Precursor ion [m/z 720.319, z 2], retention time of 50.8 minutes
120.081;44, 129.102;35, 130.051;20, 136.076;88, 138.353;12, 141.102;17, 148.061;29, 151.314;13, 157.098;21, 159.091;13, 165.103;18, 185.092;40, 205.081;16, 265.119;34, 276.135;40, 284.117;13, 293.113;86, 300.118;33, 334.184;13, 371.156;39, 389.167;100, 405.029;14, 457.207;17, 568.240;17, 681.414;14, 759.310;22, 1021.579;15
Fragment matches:
148.061	y1 +E
205.081	y2 +G
389.167	y4 +PS
759.310	y8
293.113	b2 +YE
568.240	b4 +FQ
130.051	y1-H2O
371.156	y4-H2O
265.119	a2
157.098	internal PS-CO
185.092	internal PS
276.135	internal FQ
300.118	internal PSD
120.081	F immonium
136.076	Y immonium
Peptide call: YEFQIPSDAPSGE
Conf.: 0.99
Mods: none | Explained intensity: 77% | Cleavages seen: 6 of 12 | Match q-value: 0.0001 | Specificity: one end was not made by the enzyme

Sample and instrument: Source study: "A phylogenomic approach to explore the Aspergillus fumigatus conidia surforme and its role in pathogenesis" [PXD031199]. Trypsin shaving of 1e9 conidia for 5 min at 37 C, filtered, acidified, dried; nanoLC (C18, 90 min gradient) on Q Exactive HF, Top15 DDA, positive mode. Sample conditions: material: conidial surface peptides (trypsin shaving); medium: potato dextrose agar. Cleaved with trypsin. Instrument of acquisition: Q Exactive HF.